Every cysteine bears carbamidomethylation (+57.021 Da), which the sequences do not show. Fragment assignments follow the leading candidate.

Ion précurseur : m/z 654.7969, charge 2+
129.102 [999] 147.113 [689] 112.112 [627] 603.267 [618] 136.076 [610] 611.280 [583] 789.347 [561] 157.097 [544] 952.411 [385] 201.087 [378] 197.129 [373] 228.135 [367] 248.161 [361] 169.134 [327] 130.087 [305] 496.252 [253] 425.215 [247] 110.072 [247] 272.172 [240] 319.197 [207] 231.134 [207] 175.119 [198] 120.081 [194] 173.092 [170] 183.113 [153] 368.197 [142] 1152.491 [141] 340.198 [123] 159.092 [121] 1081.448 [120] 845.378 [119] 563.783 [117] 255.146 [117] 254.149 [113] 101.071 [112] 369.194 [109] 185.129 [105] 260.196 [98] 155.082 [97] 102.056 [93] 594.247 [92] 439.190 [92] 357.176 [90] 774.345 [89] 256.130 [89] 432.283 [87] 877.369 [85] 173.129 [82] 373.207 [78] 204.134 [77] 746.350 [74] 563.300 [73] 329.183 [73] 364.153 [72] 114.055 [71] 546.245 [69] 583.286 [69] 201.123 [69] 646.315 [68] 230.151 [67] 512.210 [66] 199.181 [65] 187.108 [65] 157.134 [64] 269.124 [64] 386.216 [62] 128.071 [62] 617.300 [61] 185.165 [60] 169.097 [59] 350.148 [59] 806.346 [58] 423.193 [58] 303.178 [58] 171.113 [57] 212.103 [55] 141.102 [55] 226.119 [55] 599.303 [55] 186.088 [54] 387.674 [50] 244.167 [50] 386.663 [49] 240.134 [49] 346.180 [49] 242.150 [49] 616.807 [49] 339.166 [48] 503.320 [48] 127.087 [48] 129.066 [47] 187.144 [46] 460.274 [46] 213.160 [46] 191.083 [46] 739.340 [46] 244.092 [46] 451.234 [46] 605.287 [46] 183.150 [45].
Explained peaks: 175.12 -> y1 +R; 272.17 -> y2 +P; 386.22 -> y3 +N; 546.25 -> y4 +C; 603.27 -> y5 +G; 789.35 -> y6 +W; 952.41 -> y7 +Y; 1081.45 -> y8 +E; 1152.49 -> y9 +A; 157.10 -> b2 +GV; 228.14 -> b3 +A; 357.18 -> b4 +E; 255.15 -> y2-NH3; 386.66 -> y6-NH3²⁺; 339.17 -> b4-H2O; 129.10 -> a2; 329.18 -> a4; 364.15 -> int AEY; 102.06 -> immonium E; 136.08 -> immonium Y; 159.09 -> immonium W
Peptide call: GVAEYWGCNPR (very high, 99%)
Modifications: only the fixed ones
Calculated mass: 1307.5717 Da
Share of listed intensity explained: 36%
Bond coverage: 9 of 10
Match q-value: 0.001
Protein: Serine palmitoyltransferase 3 (sptl-3, Q9XVI6)
Protein positions: 324-334
Species: Caenorhabditis elegans
Precursor neutral mass: 1307.579 Da

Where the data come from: The study's record names Caenorhabditis elegans and Homo sapiens. Digestion: trypsin. Instrument = Q Exactive HF; fragmentation = HCD.